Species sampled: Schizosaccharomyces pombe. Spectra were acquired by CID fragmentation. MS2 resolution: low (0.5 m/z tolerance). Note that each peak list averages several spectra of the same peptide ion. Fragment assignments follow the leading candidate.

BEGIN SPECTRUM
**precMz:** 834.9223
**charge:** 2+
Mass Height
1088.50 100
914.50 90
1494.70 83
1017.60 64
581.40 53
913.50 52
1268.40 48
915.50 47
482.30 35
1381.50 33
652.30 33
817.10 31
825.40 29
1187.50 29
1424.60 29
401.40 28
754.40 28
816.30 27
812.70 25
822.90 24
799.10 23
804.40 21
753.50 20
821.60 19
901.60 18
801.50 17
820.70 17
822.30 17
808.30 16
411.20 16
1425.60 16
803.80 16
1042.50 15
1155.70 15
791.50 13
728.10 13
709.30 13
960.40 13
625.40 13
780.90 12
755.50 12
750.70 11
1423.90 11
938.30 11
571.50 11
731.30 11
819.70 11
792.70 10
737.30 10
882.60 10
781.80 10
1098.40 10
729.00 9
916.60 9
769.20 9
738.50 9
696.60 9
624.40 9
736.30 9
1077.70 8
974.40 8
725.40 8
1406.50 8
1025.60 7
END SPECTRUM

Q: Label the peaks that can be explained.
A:
y3 +LLR 401.40
y5 +GL 571.50
y6 +C[Carbamidomethyl] 731.30
y8 +DN 960.40
y9 +G 1017.60
y10 +A 1088.50
y11 +V 1187.50
b4 411.20
b5 +A 482.30
b6 +V 581.40
b7 +A 652.30
b8 +G 709.30
b10 +DN 938.30
b11 +C[Carbamidomethyl] 1098.40
b13 +GL 1268.40
b14 +L 1381.50
b15 +L 1494.70
a7 624.40

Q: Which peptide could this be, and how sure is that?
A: {"Q[Gln->pyro-Glu]LDAAVAGDNC[Carbamidomethyl]GLLLR": "secure"}